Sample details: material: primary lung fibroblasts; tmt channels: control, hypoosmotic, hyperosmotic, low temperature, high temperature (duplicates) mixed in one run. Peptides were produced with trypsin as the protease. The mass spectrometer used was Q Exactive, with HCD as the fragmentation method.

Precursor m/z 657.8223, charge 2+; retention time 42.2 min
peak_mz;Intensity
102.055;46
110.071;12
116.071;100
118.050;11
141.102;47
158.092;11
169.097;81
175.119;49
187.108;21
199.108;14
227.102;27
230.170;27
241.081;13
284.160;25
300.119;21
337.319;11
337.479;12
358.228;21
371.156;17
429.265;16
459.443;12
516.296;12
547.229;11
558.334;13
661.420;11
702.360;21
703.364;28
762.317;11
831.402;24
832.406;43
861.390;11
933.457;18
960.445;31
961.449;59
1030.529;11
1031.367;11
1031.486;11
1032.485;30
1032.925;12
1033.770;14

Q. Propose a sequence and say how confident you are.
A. {"(tmt)-QASGEEEAPAP": 0.99}

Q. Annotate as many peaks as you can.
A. 102.055 imm E, 116.071 y1, 169.097 y2-H2O, 187.108 y2, 230.170 whole tag, 284.160 y3, 358.228 b1, 429.265 b2, 516.296 b3, 702.360 b5, 831.402 b6, 960.445 b7, 1031.486 b8